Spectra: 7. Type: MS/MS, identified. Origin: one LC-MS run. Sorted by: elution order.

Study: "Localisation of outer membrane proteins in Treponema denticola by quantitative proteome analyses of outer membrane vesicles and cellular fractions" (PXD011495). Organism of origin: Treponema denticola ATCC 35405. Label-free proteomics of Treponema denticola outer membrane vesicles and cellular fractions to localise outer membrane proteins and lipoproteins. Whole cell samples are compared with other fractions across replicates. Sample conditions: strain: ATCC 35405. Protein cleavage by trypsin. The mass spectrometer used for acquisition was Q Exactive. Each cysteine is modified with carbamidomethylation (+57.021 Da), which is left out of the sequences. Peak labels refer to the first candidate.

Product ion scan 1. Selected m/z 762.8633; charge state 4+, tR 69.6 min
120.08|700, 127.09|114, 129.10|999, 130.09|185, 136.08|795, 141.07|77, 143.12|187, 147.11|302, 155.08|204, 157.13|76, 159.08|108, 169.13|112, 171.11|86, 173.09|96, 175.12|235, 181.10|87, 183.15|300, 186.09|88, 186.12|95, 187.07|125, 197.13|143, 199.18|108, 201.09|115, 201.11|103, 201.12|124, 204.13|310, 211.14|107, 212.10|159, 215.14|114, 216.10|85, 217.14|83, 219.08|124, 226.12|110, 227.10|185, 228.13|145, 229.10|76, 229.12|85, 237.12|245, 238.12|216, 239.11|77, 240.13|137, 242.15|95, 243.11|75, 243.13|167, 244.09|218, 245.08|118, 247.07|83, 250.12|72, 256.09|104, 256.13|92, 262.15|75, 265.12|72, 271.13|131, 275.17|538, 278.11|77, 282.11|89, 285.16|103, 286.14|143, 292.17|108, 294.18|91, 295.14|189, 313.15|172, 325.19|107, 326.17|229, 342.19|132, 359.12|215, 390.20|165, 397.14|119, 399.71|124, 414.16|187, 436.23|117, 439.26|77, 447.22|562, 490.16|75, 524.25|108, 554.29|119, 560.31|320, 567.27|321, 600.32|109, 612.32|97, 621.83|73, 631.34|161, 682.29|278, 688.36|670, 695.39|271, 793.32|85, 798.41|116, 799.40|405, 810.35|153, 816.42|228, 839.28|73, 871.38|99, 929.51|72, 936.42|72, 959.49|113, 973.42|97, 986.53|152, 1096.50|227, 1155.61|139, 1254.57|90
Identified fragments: 147.11 = y1, 204.13 = y2, 275.17 = y3, 390.20 = y4, 447.22 = y5, 560.31 = y6, 631.34 = y7, 688.36 = y8, 816.42 = y9, 929.51 = y10, 986.53 = y11, 244.09 = b3, 359.12 = b4, 490.16 = b5, 839.28 = b8, 129.10 = y1-H2O, 130.09 = y1-NH3, 186.12 = y2-H2O, 798.41 = y9-H2O, 799.40 = y9-NH3, 399.71 = y9-H2O++, 612.32 = y14-H2O++, 216.10 = a3, 212.10 = internal-GPG, 226.12 = internal-AGP, 238.12 = internal-PGT-H2O, 242.15 = internal-GAL, 256.13 = internal-PGT, 286.14 = internal-IDG, 313.15 = internal-GPGT, 326.17 = internal-PEV, 439.26 = internal-PEVI, 136.08 = immonium Y
Likeliest peptide: GGEDMADYKPEVIDGTAGPGTGIQGALGDAGK picked at isotope +1
Posterior probability: 0.90
PTMs: none; Calculated mass: 3046.4190 Da; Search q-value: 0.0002; Taxon: Treponema denticola; Order taken from the database: G1-E3, A6-Y8, K9-T21

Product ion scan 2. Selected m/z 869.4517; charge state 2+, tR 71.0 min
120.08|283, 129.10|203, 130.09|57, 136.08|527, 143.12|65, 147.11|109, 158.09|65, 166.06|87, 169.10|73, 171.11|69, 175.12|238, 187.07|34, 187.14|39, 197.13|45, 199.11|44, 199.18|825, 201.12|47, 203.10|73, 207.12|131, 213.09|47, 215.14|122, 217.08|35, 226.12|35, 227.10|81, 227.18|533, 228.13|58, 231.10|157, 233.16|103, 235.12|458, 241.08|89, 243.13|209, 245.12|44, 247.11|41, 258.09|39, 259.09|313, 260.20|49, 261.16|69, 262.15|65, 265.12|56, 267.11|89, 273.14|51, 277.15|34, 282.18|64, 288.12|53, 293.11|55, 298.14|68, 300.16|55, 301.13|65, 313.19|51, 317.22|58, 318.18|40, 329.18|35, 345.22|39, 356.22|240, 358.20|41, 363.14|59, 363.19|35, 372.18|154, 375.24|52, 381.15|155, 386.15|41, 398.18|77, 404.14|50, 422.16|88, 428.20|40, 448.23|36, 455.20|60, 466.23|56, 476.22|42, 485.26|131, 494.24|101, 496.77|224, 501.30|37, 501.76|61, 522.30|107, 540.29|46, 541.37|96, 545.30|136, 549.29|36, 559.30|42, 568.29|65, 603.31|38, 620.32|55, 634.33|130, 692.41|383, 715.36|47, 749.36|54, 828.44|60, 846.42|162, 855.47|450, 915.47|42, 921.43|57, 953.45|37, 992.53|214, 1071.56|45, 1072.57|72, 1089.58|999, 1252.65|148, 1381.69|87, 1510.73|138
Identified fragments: 175.12 = y1, 262.15 = y2, 375.24 = y3, 522.30 = y4, 692.41 = y6, 855.47 = y7, 992.53 = y8, 496.77 = y8++, 1089.58 = y9, 545.30 = y9++, 1252.65 = y10, 1381.69 = y11, 1510.73 = y12, 227.18 = b2, 356.22 = b3, 485.26 = b4, 158.09 = y1-NH3, 245.12 = y2-NH3, 358.20 = y3-NH3, 1071.56 = y9-H2O, 199.18 = a2, 143.12 = internal-GI-CO, 171.11 = internal-GI, 201.12 = internal-LS, 207.12 = internal-PH-CO, 215.14 = internal-IE-CO, 231.10 = internal-EE-CO, 233.16 = internal-IF-CO, 235.12 = internal-PH, 241.08 = internal-EE-H2O, 243.13 = internal-IE, 259.09 = internal-EE, 261.16 = internal-IF, 265.12 = internal-EY-CO, 273.14 = internal-HY-CO, 293.11 = internal-EY, 301.13 = internal-HY, 318.18 = internal-GIF, 372.18 = internal-IEE, 398.18 = internal-YPH, 404.14 = internal-EEY-H2O, 422.16 = internal-EEY, 455.20 = internal-PHYG, 568.29 = internal-PHYGI, 715.36 = internal-PHYGIF, 120.08 = immonium F, 136.08 = immonium Y, 1072.57 = y9-H2O iso1
Likeliest peptide: LIEEYPHYGIFLSR picked at isotope +1
Posterior probability: 0.99
PTMs: none; Calculated mass: 1735.8934 Da; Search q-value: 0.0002; Taxon: Treponema denticola; Order taken from the database: G9-I10

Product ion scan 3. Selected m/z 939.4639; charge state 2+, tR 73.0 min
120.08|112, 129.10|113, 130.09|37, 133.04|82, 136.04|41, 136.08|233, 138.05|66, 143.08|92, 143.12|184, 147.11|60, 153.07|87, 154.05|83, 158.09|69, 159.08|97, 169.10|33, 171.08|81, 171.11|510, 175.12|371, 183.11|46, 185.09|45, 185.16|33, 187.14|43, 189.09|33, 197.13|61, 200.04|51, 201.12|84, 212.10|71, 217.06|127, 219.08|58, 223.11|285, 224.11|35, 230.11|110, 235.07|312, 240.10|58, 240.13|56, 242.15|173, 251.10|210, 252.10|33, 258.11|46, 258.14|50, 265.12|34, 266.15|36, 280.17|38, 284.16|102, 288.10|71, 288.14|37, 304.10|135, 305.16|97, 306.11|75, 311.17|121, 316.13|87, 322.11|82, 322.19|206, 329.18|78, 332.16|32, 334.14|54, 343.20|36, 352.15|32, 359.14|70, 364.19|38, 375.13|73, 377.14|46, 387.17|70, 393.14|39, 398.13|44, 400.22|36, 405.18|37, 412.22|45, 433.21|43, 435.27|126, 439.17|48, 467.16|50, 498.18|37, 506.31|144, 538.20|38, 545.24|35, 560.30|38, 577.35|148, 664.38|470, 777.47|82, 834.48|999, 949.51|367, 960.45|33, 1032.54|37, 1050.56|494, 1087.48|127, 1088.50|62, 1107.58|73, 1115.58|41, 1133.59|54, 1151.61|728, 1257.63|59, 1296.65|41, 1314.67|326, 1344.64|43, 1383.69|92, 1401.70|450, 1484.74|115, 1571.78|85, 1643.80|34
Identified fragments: 175.12 = y1, 322.19 = y2, 435.27 = y3, 506.31 = y4, 577.35 = y5, 664.38 = y6, 834.48 = y8, 949.51 = y9, 1050.56 = y10, 1151.61 = y11, 1314.67 = y12, 1401.70 = y13, 171.11 = b2, 242.15 = b3, 329.18 = b4, 158.09 = y1-NH3, 305.16 = y2-NH3, 1032.54 = y10-H2O, 1133.59 = y11-H2O, 1296.65 = y12-H2O, 1383.69 = y13-H2O, 1484.74 = y14-CH4SO, 311.17 = b4-H2O, 412.22 = b5-CH4SO, 545.24 = b6-H2O, 143.12 = a2, 143.08 = internal-AA, 159.08 = internal-AS, 183.11 = internal-IS-H2O, 201.12 = internal-IS, 212.10 = internal-AAS-H2O, 217.06 = internal-SM(ox)-H2O, 223.11 = internal-SY-CO, 230.11 = internal-AAS, 235.07 = internal-SM(ox), 240.13 = internal-GIS-H2O, 251.10 = internal-SY, 258.14 = internal-GIS, 265.12 = internal-YT, 288.10 = internal-ASM(ox)-H2O, 304.10 = internal-SM(ox)S-H2O, 306.11 = internal-ASM(ox), 322.11 = internal-SM(ox)S, 334.14 = internal-SYT-H2O, 343.20 = internal-ISAA, 352.15 = internal-SYT, 393.14 = internal-ASM(ox)S, 120.08 = immonium F, 136.08 = immonium Y
Likeliest peptide: VAASM(ox)SYTTDGISAAIFR picked at isotope +1
Posterior probability: 0.99
PTMs: oxidation on M5; Calculated mass: 1875.9037 Da; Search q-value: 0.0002; Taxon: Treponema denticola; Order taken from the database: V1-A2, G11-I12

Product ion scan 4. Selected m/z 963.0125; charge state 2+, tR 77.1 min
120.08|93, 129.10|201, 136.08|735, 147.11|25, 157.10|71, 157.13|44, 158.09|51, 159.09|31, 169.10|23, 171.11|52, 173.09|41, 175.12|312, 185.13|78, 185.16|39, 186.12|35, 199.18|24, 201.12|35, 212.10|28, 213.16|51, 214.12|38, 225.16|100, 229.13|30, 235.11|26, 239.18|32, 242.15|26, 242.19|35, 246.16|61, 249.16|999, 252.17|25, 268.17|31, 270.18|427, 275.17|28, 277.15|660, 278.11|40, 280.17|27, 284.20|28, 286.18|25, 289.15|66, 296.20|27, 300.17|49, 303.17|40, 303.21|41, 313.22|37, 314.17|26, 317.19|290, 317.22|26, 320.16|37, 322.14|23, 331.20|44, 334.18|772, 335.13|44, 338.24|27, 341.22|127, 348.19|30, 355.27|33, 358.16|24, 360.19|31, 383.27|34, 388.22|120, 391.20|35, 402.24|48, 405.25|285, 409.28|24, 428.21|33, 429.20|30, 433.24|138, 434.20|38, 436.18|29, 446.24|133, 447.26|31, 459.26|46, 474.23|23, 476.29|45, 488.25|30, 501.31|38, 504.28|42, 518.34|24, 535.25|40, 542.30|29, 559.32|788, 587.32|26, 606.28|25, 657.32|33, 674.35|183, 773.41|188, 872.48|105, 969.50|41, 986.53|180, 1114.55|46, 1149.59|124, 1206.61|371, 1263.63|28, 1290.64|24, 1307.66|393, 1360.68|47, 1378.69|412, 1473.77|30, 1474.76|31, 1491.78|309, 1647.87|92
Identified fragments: 175.12 = y1, 246.16 = y2, 317.19 = y3, 446.24 = y4, 559.32 = y5, 674.35 = y6, 773.41 = y7, 872.48 = y8, 986.53 = y9, 1149.59 = y10, 1206.61 = y11, 1307.66 = y12, 1378.69 = y13, 1491.78 = y14, 1647.87 = y16, 277.15 = b2, 334.18 = b3, 433.24 = b4, 158.09 = y1-NH3, 229.13 = y2-NH3, 300.17 = y3-NH3, 542.30 = y5-NH3, 657.32 = y6-NH3, 969.50 = y9-NH3, 1360.68 = y13-H2O, 1473.77 = y14-H2O, 1474.76 = y14-NH3, 249.16 = a2, 405.25 = a4, 129.10 = internal-GV-CO, 157.10 = internal-GV, 157.13 = internal-LA-CO, 171.11 = internal-IG, 173.09 = internal-AT, 185.13 = internal-LA, 185.16 = internal-VL-CO, 186.12 = internal-NV-CO, 213.16 = internal-VL, 214.12 = internal-NV, 268.17 = internal-LAT-H2O, 270.18 = internal-IGV, 278.11 = internal-YN, 284.20 = internal-VLA, 286.18 = internal-LAT, 314.17 = internal-VVD, 322.14 = internal-TGY, 335.13 = internal-GYN, 341.22 = internal-GVLA, 358.16 = internal-DIE, 383.27 = internal-IGVL, 428.21 = internal-NVVD, 429.20 = internal-DIEA, 436.18 = internal-TGYN, 136.08 = immonium Y
Likeliest peptide: YIGVLATGYNVVDIEAAR picked at isotope +1
Posterior probability: 0.99
PTMs: none; Calculated mass: 1923.0102 Da; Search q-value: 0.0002; Taxon: Treponema denticola; Order taken from the database: Y1-I2

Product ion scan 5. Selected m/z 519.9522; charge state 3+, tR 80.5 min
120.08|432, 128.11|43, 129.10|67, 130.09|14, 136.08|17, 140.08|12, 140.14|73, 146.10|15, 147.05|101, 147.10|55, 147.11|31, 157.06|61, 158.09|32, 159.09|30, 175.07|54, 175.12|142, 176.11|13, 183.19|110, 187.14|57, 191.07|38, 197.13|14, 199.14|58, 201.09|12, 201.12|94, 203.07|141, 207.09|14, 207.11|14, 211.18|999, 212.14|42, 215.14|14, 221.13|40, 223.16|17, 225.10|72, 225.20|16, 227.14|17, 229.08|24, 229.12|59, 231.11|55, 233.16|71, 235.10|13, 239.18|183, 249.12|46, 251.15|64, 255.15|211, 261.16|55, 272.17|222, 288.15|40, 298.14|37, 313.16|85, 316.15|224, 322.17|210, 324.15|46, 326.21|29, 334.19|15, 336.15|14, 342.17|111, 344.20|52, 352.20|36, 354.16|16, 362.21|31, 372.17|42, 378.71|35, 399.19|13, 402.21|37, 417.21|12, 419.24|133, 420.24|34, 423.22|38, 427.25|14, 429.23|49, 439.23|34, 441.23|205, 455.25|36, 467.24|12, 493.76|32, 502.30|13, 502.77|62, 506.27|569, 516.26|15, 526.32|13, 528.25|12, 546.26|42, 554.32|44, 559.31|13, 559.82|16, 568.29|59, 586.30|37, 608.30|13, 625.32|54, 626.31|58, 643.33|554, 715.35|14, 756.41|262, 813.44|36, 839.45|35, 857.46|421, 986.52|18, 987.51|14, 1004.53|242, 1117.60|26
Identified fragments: 175.12 = y1, 272.17 = y2, 419.24 = y3, 506.27 = y4, 643.33 = y5, 322.17 = y5++, 756.41 = y6, 378.71 = y6++, 857.46 = y7, 429.23 = y7++, 1004.53 = y8, 502.77 = y8++, 559.31 = y9++, 239.18 = b2, 326.21 = b3, 441.23 = b4, 554.32 = b5, 158.09 = y1-NH3, 255.15 = y2-NH3, 402.21 = y3-NH3, 625.32 = y5-H2O, 313.16 = y5-H2O++, 839.45 = y7-H2O, 986.52 = y8-H2O, 987.51 = y8-NH3, 493.76 = y8-H2O++, 423.22 = b4-H2O, 211.18 = a2, 526.32 = a5, 175.07 = internal-SD-CO, 187.14 = internal-TL-CO, 197.13 = internal-TL-H2O, 201.12 = internal-LS, 203.07 = internal-SD, 207.09 = internal-HS-H2O, 215.14 = internal-TL, 221.13 = internal-FT-CO, 223.16 = internal-LH-CO, 225.10 = internal-HS, 229.12 = internal-DL, 231.11 = internal-FT-H2O, 233.16 = internal-LF-CO, 249.12 = internal-FT, 251.15 = internal-LH, 261.16 = internal-LF, 298.14 = internal-LSD-H2O, 316.15 = internal-LSD, 334.19 = internal-TLH-H2O, 344.20 = internal-LFT-H2O, 352.20 = internal-TLH, 354.16 = internal-HSF-H2O, 362.21 = internal-LFT, 372.17 = internal-HSF, 439.23 = internal-TLHS, 120.08 = immonium F
Likeliest peptide: (+26)-VLSDLFTLHSFPR
Posterior probability: 0.90
PTMs: an acetaldehyde adduct on the N-terminus; Calculated mass: 1556.8351 Da; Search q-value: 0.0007; Taxon: Treponema denticola; Order taken from the database: V1-L2

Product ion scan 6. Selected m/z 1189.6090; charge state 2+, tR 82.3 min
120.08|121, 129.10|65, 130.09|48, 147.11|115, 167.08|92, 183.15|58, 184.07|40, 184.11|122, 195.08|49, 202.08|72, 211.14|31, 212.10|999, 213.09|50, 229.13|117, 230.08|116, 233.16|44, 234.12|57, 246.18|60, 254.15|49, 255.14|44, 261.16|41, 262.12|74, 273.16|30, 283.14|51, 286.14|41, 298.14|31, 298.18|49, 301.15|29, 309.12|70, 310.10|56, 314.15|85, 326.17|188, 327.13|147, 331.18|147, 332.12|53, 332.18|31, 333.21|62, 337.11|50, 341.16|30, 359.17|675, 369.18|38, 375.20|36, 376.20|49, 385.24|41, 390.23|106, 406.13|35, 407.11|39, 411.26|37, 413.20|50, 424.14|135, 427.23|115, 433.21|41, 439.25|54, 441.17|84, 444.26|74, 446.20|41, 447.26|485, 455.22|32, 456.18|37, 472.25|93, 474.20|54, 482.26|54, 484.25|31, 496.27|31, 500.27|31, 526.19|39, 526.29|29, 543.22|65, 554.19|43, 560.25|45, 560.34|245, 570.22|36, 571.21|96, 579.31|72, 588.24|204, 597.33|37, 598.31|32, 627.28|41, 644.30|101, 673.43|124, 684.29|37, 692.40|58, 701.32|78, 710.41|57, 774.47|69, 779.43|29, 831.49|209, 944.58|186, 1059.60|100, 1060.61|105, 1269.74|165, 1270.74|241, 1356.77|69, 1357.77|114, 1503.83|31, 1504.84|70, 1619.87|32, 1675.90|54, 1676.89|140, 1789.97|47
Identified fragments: 147.11 = y1, 246.18 = y2, 333.21 = y3, 390.23 = y4, 447.26 = y5, 560.34 = y6, 673.43 = y7, 774.47 = y8, 831.49 = y9, 944.58 = y10, 1059.60 = y11, 1269.74 = y13, 1356.77 = y14, 1503.83 = y15, 1675.90 = y17, 230.08 = b2, 327.13 = b3, 441.17 = b4, 588.24 = b5, 701.32 = b6, 129.10 = y1-H2O, 130.09 = y1-NH3, 309.12 = b3-H2O, 310.10 = b3-NH3, 424.14 = b4-NH3, 570.22 = b5-H2O, 571.21 = b5-NH3, 202.08 = a2, 560.25 = a5, 286.14 = internal-LGD, 298.18 = internal-SPI, 301.15 = internal-GGSV, 326.17 = internal-PID, 359.17 = internal-PNF, 375.20 = internal-NFL, 385.24 = internal-LGTL, 413.20 = internal-SPID, 433.21 = internal-FLGD, 439.25 = internal-PIDL, 472.25 = internal-PNFL, 474.20 = internal-DPNF, 496.27 = internal-PIDLG, 597.33 = internal-PIDLGT, 644.30 = internal-PNFLGD, 120.08 = immonium F, 1060.61 = y11 iso1, 1270.74 = y13 iso1, 1357.77 = y14 iso1, 1504.84 = y15 iso1
Likeliest peptide: NDPNFLGDFSPIDLGTLIGGSVK picked at isotope +2
Posterior probability: 0.99
PTMs: none; Calculated mass: 2375.2009 Da; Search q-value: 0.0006; Taxon: Treponema denticola; Order taken from the database: N1-D2, G7-D8, P11-I12

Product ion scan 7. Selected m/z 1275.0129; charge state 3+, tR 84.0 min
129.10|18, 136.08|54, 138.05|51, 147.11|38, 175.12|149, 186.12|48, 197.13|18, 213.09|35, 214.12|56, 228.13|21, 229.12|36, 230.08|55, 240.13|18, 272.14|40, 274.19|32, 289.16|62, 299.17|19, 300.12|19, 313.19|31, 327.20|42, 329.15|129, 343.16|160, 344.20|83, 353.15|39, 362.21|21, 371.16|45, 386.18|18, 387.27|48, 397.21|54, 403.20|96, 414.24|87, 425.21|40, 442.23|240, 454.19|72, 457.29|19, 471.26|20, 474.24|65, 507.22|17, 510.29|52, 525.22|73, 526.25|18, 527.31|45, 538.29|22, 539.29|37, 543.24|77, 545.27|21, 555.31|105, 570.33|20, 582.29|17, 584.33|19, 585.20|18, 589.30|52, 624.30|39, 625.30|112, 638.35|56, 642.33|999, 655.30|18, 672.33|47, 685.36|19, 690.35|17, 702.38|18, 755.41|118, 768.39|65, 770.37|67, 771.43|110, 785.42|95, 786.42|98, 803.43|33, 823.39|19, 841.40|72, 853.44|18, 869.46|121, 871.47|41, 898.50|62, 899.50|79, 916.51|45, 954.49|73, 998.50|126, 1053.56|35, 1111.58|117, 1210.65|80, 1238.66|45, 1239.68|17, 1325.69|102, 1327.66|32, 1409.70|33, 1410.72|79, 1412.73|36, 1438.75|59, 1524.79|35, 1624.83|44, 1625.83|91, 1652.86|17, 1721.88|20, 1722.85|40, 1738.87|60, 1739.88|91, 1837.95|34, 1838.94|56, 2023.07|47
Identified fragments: 175.12 = y1, 289.16 = y2, 403.20 = y3, 474.24 = y4, 545.27 = y5, 642.33 = y6, 755.41 = y7, 869.46 = y8, 998.50 = y9, 1111.58 = y10, 1210.65 = y11, 1325.69 = y12, 1438.75 = y13, 1624.83 = y15, 1738.87 = y16, 1837.95 = y17, 229.12 = b2, 343.16 = b3, 442.23 = b4, 555.31 = b5, 702.38 = b6, 803.43 = b7, 916.51 = b8, 272.14 = y2-NH3, 386.18 = y3-NH3, 625.30 = y6-NH3, 425.21 = b4-NH3, 538.29 = b5-NH3, 685.36 = b6-NH3, 785.42 = b7-H2O, 898.50 = b8-H2O, 414.24 = a4, 527.31 = a5, 186.12 = internal-NV-CO, 213.09 = internal-PD, 214.12 = internal-NV, 228.13 = internal-VQ, 230.08 = internal-DN, 240.13 = internal-PAA, 299.17 = internal-AVQ, 300.12 = internal-PDS, 313.19 = internal-QAL, 327.20 = internal-NVI, 329.15 = internal-DNV, 344.20 = internal-IFT-H2O, 362.21 = internal-IFT, 371.16 = internal-PDSA, 543.24 = internal-PDSATA, 539.29 = b5-NH3 iso1, 786.42 = b7-H2O iso1, 899.50 = b8-H2O iso1, 1625.83 = y15 iso1, 1739.88 = y16 iso1, 1838.94 = y17 iso1
Likeliest peptide: IDNVIFTIIPDSATAVQALVNGEIDVLENIPAANNR picked at isotope +3
Posterior probability: 0.90
Other possibilities: IDNVIFTIIPDSATAVQALVN(deam)GEIDVLENIPAANNR picked at isotope +2 - 0.05
A deamidated peptide is hard to tell from a heavier isotope of the unmodified one.
PTMs: none; Calculated mass: 3819.0054 Da; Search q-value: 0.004; Taxon: Treponema denticola; Order taken from the database: I1-D2, I9-L19, G22-E23